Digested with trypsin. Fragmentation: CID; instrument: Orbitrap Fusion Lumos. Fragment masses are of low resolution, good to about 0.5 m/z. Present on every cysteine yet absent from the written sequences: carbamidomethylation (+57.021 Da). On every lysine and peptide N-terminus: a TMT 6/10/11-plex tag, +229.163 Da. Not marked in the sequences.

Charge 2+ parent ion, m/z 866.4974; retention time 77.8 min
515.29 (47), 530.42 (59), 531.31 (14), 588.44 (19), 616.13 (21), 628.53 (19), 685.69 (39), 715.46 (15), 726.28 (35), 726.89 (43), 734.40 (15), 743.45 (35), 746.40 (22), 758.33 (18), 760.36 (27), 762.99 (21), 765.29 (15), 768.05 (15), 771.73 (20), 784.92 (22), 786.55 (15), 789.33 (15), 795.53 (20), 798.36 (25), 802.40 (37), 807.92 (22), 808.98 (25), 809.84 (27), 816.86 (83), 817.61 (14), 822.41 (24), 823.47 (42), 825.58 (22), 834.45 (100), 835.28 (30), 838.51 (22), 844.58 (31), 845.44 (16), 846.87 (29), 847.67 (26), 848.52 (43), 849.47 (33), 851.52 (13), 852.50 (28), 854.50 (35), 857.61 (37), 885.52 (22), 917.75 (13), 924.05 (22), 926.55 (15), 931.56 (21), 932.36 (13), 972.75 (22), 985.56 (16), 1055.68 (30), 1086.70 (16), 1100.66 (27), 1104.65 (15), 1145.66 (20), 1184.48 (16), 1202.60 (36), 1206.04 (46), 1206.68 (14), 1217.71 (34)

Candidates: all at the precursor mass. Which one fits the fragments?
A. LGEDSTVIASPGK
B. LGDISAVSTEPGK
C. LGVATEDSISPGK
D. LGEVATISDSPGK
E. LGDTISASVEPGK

(B)
b and y ion matches: 3 for A, 12 for B, 5 for C, 5 for D and 8 for E.

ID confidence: confident, 99%
Fragment matches: 515.29 is b3 | 530.42 is y3 | 531.31 is y3 iso1 | 715.46 is b5 | 760.36 is y5 | 786.55 is b6 | 857.61 is precursor-H2O 2+ | 885.52 is b7 | 1104.65 is y9 | 1202.60 is b10 | 1217.71 is y10